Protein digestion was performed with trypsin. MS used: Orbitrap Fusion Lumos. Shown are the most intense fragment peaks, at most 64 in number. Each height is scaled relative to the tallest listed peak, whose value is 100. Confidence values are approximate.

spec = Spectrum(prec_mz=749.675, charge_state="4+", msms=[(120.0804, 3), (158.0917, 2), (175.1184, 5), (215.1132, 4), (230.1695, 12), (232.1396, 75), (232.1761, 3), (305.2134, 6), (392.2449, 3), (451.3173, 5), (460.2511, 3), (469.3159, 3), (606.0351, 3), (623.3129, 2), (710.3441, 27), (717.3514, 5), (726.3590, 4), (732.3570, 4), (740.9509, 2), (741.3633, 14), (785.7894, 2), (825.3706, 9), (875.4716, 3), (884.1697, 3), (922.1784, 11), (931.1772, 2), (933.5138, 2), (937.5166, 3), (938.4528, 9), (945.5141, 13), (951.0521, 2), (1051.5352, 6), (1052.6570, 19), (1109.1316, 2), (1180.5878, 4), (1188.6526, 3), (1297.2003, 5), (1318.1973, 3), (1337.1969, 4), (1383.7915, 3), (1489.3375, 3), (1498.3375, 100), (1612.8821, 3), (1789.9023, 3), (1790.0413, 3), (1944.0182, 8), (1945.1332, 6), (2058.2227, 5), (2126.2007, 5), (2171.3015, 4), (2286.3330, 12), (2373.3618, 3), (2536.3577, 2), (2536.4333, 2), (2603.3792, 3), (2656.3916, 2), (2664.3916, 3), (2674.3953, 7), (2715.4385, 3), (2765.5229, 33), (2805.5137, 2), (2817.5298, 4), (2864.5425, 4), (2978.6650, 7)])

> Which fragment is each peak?
m/z 158.09: y1-NH3
m/z 175.12: y1
m/z 215.11: y2-NH3
m/z 232.14: y2
m/z 305.21: whole tag
m/z 392.24: b1
m/z 460.25: y4
m/z 469.32: b3++
m/z 606.04: b8+++
m/z 623.31: y5
m/z 710.34: y6
m/z 825.37: y7
m/z 922.18: b16+++
m/z 938.45: y8
m/z 1051.54: y9
m/z 1052.66: b4
m/z 1180.59: y10
m/z 1383.79: b7
m/z 1498.34: prec++
m/z 1612.88: y11
m/z 1944.02: y14
m/z 1945.13: b9
m/z 2058.22: b10
m/z 2171.30: b11
m/z 2286.33: b12
m/z 2373.36: b13
m/z 2536.43: b14

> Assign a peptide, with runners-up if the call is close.
[TMTpro]-SLK[TMTpro]DTTEK[TMTpro]ELLDSYIDGR [99%]

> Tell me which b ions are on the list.
b1, b3, b4, b7, b8, b9, b10, b11, b12, b13, b14 and b16.